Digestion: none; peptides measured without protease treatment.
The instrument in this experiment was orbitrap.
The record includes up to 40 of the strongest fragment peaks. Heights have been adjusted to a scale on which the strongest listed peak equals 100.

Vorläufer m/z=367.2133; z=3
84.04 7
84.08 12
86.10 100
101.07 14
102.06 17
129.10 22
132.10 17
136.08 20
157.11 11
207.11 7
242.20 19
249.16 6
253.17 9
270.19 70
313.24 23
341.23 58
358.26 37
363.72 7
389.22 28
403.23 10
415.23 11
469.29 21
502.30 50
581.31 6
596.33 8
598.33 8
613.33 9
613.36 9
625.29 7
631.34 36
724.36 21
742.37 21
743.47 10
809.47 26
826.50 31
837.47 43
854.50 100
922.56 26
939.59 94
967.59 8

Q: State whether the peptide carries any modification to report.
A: No modifications to list.

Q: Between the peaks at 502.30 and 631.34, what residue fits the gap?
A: The observed gap, 129.04, agrees with the residue mass of glutamate (E), 129.04.

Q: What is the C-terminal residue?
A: Valine, symbol V.

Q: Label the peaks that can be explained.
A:
389.22 → y3 +RDV
502.30 → y4 +L
631.34 → y5 +E
270.19 → b2 +RL
341.23 → b3 +A
469.29 → b4 +Q
598.33 → b5 +E
613.33 → y5-H2O
742.37 → y6-NH3
253.17 → b2-NH3
581.31 → b5-NH3
242.20 → a2
313.24 → a3
86.10 → imm(L/I)
101.07 → imm(Q)
102.06 → imm(E)

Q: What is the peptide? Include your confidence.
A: RLAQELRDV
Certainty: confident

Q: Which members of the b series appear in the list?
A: b2, b3, b4 and b5.

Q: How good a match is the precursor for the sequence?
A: Theory gives m/z 367.2121; the error is then +3.2 ppm.